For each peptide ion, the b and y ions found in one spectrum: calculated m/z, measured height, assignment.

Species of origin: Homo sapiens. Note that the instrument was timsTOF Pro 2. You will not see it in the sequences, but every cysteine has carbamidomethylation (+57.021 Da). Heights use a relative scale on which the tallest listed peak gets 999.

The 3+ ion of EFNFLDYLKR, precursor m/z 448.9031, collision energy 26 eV
277.118/599 = b2
347.698/736 = y5(2+)
391.161/615 = b3
416.298/520 = y3
477.774/999 = y7(2+)
534.795/794 = y8(2+)
538.230/731 = b4
579.361/804 = y4
694.388/941 = y5
807.472/689 = y6
954.541/515 = y7

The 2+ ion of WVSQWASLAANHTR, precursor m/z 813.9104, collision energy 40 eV
373.187/930 = b3
501.246/145 = b4
527.268/704 = y4
598.306/754 = y5
669.343/748 = y6
687.325/565 = b5
758.362/502 = b6
782.427/760 = y7
869.459/999 = y8
940.496/792 = y9
958.478/502 = b8
1029.515/572 = b9
1126.575/446 = y10
1254.634/302 = y11
1341.666/490 = y12

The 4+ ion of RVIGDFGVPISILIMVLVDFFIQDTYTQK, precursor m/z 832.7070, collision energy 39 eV
442.211/999 = y7(2+)
745.399/459 = b7
755.357/301 = y6
844.468/479 = b8
883.416/433 = y7
996.500/51 = y8
1037.550/469 = y17(2+)
1290.636/464 = y10
1405.663/336 = y11

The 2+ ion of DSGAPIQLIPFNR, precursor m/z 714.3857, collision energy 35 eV
533.283/999 = y4
669.320/642 = b7
887.510/888 = y7
895.488/738 = b9
1000.594/793 = y8

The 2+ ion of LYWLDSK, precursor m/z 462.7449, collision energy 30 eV
234.145/538 = y2
349.172/409 = y3
462.256/527 = y4
648.335/999 = y5
811.398/778 = y6

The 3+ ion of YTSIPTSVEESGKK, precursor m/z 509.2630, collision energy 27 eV
265.118/166 = b2
274.656/440 = y5(2+)
419.261/246 = y4
432.227/239 = y8(2+)
465.234/182 = b4
531.277/999 = y10(2+)
548.304/166 = y5
562.287/173 = b5
587.819/418 = y11(2+)
631.335/218 = y12(2+)
677.346/342 = y6
681.859/220 = y13(2+)
750.367/150 = b7
776.415/207 = y7
863.447/418 = y8
964.495/245 = y9
978.478/156 = b9
1061.547/231 = y10

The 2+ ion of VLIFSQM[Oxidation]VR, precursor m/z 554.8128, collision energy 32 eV
213.160/261 = b2
274.187/157 = y2
326.244/160 = b3
421.223/236 = y3
473.312/108 = b4
549.281/314 = y4
636.313/322 = y5
783.382/999 = y6
896.466/657 = y7